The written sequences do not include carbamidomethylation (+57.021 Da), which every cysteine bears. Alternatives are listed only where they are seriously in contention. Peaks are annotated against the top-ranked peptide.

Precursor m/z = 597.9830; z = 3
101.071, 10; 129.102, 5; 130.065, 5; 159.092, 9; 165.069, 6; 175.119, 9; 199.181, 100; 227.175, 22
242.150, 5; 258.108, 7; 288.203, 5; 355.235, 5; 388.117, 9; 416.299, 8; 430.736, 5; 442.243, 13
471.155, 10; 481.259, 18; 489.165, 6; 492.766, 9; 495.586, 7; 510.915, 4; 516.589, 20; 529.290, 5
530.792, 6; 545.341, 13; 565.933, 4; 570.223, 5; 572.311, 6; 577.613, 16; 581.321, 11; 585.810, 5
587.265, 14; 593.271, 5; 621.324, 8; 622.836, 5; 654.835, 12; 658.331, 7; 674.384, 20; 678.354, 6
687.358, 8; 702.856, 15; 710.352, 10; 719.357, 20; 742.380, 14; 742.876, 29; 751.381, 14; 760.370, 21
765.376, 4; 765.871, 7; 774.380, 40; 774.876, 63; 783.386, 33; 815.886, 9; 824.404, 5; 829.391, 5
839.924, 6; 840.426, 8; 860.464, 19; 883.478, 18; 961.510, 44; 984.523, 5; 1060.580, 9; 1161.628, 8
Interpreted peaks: 175.119: y1; 288.203: y2; 416.299: y3; 545.341: y4; 674.384: y5; 860.464: y6; 430.736: y6++; 961.510: y7; 481.259: y7++; 1060.580: y8; 530.792: y8++; 1161.628: y9; 581.321: y9++; 654.835: y10++; 719.357: y11++; 783.386: y12++; 839.924: y13++; 227.175: b2; 355.235: b3; 572.311: y9-H2O++; 622.836: y10-CH4SO++; 687.358: y11-CH4SO++; 710.352: y11-H2O++; 751.381: y12-CH4SO++; 774.380: y12-H2O++; 774.876: y12-NH3++; 199.181: a2; 242.150: internal IQ; 258.108: internal QE; 101.071: imm(Q); 159.092: imm(W); 840.426: y13++ isotope
Peptide: LIQEM[Oxidation]TVTWEEKLR
Match probability: 0.99
Modifications: oxidation on M5
Elemental formula: C79H130N20O25S
Calculated mass: 1790.9237 Da
Error: +2.0 ppm
Bonds covered: 13 of 13
Residues the ladder does not order: none
Looks chimeric with: M[Oxidation]QDYAWTPKEAPWR (3+), giving 529.290: y4; 658.331: y5; 883.478: y7; 984.523: y8

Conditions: Sample details: run type: standard; material: synthetic tryptic peptide pool. The instrument was Orbitrap Fusion ETD, and the fragmentation method was HCD. Source: synthetic peptides.